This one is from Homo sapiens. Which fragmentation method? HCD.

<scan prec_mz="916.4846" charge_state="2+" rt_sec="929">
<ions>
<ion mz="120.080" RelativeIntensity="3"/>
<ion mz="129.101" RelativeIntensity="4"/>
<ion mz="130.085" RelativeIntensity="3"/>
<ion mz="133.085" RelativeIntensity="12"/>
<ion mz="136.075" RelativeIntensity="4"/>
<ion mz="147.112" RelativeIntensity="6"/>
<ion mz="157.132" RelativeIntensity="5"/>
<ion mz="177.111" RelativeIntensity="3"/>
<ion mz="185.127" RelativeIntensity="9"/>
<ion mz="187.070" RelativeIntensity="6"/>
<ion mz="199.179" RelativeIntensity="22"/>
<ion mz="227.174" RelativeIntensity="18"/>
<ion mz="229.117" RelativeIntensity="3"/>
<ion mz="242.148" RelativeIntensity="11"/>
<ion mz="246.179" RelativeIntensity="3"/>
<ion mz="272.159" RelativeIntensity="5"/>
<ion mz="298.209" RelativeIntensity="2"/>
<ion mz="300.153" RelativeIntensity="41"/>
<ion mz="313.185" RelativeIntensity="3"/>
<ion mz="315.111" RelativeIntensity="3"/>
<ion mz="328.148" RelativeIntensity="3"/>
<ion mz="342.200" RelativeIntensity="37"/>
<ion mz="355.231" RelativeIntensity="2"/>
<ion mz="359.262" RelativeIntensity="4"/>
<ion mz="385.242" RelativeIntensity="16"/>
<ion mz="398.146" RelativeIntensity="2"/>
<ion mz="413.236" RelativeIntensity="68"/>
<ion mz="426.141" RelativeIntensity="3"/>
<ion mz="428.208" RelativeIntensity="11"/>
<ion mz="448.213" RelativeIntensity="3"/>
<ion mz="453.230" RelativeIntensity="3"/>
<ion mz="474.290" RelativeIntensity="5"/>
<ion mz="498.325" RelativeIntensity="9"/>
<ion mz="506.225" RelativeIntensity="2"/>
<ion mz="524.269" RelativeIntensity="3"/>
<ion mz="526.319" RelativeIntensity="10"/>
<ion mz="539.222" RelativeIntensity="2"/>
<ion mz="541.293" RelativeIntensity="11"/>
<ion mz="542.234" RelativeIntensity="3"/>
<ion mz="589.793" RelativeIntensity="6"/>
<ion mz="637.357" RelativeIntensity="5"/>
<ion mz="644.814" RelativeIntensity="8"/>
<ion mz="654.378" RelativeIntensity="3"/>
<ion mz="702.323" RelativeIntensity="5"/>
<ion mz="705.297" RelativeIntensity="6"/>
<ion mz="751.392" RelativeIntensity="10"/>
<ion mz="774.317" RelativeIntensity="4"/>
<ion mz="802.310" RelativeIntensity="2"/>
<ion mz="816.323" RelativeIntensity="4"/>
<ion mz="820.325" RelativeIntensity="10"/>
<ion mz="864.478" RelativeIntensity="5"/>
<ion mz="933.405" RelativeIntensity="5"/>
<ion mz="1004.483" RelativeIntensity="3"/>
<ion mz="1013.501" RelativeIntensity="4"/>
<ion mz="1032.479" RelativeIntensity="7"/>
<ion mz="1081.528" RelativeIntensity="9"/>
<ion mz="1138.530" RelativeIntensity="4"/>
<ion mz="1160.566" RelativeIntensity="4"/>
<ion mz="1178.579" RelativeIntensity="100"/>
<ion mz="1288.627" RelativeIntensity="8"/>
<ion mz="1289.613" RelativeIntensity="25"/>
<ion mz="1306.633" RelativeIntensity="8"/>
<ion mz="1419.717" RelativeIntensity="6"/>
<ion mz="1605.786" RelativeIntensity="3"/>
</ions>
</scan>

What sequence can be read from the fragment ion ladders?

The precursor's neutral mass is 1830.955 Da, given m/z 916.4846 and charge 2+.

y series from the C-terminal end, starting value H2O + H+ (19.018):
y1 147.112: +128.094 = K
y2 246.179: +99.067 = V
y3 359.262: +113.083 = L/I
y4 474.290: +115.028 = D
y5 637.357: +163.067 = Y
y6 751.392: +114.035 = N
y7 864.478: +113.086 = L/I
y9 1081.528: +217.050 = a gap that may be C(+57.02) + G (this step gives no order)
y10 1178.579: +97.051 = P
y11 1306.633: +128.054 = Q
y12 1419.717: +113.084 = L/I
y ion 1605.786: +186.069 = a gap that may be W, or A + D, or E + G (this step gives no order)
Last y ion to whole peptide (MH+): 226.18 = a gap consistent with L/I + L/I

Stepping through the b ions from the N-terminus, beginning from a proton (1.007):
b2 227.174: +226.167 = a gap consistent with L/I + L/I
b3 342.200: +115.026 = D
b4 413.236: +71.036 = A
b5 526.319: +113.083 = L/I
b6 654.378: +128.059 = Q

Combined: [226.167]DALQP[217.050]LNYDLVK. These steps give only the mass of each gap. Read L as L or I.

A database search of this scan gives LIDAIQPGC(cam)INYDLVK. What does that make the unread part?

LI weighs 226.168, for the gap of 226.167.
GC(cam) weighs 217.052, for the gap of 217.050.
The peptide's calculated mass is 1830.955 Da.

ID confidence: secure
Interpreted peaks:
129.101,y1-H2O
130.085,y1-NH3
136.075,Imm-Y
147.112,y1
157.132,int AI-CO
185.127,int AI
187.070,int DA
199.179,a2
227.174,b2
229.117,int ID
242.148,int IQ
246.179,y2
300.153,int IDA
313.185,int AIQ
315.111,int PGC(cam)
342.200,b3
359.262,y3
385.242,a4
413.236,b4
428.208,int DAIQ
474.290,y4
498.325,a5
506.225,int INYD
526.319,b5
542.234,int PGC(cam)IN
589.793,y10++
637.357,y5
644.814,y11-H2O++
654.378,b6
705.297,int PGC(cam)INY
751.392,y6
864.478,y7
1081.528,y9
1160.566,y10-H2O
1178.579,y10
1288.627,y11-H2O
1289.613,y11-NH3
1306.633,y11
1419.717,y12
1605.786,y14